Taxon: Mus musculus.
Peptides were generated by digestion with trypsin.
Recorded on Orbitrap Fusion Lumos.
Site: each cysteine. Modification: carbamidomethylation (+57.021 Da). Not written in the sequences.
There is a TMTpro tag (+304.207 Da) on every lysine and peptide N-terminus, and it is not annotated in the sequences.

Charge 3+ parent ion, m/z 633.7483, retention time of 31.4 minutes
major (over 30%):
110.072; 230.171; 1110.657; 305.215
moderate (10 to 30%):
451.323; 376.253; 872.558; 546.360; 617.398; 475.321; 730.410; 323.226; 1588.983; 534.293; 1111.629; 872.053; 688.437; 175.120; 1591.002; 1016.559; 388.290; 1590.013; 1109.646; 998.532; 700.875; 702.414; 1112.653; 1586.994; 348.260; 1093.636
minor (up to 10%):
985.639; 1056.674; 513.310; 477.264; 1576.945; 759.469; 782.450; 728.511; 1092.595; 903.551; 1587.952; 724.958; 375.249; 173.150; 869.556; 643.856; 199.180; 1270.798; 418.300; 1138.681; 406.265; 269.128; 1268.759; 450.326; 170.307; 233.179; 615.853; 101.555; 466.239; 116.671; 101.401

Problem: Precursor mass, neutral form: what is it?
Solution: Computed: 1898.223 Da. Method: (m/z − 1.00728) × 3.

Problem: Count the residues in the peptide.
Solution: 11 amino acid residues.

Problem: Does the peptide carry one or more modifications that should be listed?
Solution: Negative.

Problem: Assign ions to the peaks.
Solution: 451.323 [y(1) +K] | 376.253 [b(1) +A] | 475.321 [b(2) +V] | 546.360 [b(3) +A] | 617.398 [b(4) +A] | 688.437 [b(5) +A] | 759.469 [b(6) +A] | 724.958 [b(10)^2] | 348.260 [a(1)] | 305.215 [tag ion]

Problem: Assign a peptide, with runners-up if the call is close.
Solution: AVAAAAGSLKK, 0.99